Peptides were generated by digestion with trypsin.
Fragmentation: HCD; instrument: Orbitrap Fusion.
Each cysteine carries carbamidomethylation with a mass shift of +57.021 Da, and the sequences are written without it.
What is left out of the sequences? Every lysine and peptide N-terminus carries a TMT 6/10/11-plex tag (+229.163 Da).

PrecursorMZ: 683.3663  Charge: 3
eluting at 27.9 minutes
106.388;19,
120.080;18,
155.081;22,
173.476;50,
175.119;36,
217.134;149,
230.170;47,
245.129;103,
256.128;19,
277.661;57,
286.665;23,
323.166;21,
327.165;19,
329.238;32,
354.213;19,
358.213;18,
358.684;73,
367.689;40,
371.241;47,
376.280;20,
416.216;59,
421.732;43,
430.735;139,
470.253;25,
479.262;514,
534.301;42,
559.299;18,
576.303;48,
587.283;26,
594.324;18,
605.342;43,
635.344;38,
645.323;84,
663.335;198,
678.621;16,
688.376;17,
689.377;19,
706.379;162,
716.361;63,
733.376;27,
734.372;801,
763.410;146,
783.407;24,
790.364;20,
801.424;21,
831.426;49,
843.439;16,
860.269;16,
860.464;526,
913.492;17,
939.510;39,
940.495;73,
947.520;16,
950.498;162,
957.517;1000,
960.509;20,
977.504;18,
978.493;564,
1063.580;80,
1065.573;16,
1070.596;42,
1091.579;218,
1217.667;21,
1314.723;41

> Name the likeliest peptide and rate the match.
  VSCSAPFLPPGTAYPVR (99%)

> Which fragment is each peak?
957.517 (y9) | 734.372 (b5) | 978.493 (b7) | 860.464 (y8) | 479.262 (y9^2+) | 1091.579 (b8) | 663.335 (b4) | 950.498 (a7) | 706.379 (a5) | 217.134 (int(PF-CO)) | 763.410 (y7) | 430.735 (y8^2+) | 245.129 (int(PF)) | 645.323 (b4-H2O) | 1063.580 (a8) | 940.495 (y9-NH3) | 716.361 (b5-H2O) | 831.426 (b6) | 576.303 (b3) | 371.241 (y3) | 230.170 (whole tag) | 605.342 (y5) | 421.732 (y8-H2O^2+) | 534.301 (y4) | 1070.596 (y10) | 1314.723 (y12) | 939.510 (y9-H2O) | 635.344 (a4) | 175.119 (y1) | 329.238 (b1) | 587.283 (int(PPGTAY)) | 470.253 (y9-H2O^2+) | 155.081 (int(PG)) | 1217.667 (y11) | 256.128 (int(SAP)) | 354.213 (y3-NH3) | 327.165 (int(PGTA)) | 358.213 (int(PFL)) | 120.080 (imm F) | 688.376 (y6-H2O) | 843.439 (y8-NH3)

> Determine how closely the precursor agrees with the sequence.
Calculated m/z: 683.3661; error: +0.3 ppm.